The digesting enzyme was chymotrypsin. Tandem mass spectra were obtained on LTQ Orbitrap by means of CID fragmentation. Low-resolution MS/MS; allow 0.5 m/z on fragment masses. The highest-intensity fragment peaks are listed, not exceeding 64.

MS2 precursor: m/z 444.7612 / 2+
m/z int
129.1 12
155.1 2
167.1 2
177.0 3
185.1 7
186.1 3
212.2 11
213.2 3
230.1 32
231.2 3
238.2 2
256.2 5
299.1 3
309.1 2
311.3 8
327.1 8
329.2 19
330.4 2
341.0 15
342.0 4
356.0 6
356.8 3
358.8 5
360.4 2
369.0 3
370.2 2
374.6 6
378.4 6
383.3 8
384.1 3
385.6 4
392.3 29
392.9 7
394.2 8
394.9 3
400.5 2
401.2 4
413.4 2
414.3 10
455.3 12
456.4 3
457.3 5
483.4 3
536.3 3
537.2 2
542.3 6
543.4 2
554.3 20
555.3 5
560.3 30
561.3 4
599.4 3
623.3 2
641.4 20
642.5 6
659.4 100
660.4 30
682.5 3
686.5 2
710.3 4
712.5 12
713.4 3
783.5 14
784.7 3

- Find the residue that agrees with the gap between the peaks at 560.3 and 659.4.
  Gap: 99.1 | Match: valine (V) | Residue mass: 99.1

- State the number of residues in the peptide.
  Peptide length = 9 residues.

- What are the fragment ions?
  y6 at 560.3 | y7 at 659.4 | b2 at 230.1 | b3 at 329.2 | b4 at 457.3 | b5 at 554.3 | b6 at 641.4 | b7 at 712.5 | b8 at 783.5 | b8^2+ at 392.3 | y6-H2O at 542.3 | b2-H2O at 212.2 | b3-H2O at 311.3 | b5-H2O at 536.3 | b6-H2O at 623.3 | b5 M+1 at 555.3 | y6 M+1 at 561.3 | b6 M+1 at 642.5 | y7 M+1 at 660.4 | b7 M+1 at 713.4 | b8 M+1 at 784.7

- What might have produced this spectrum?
  TKVKPSAAS
Certainty: near certain, 99%
Competing matches: none close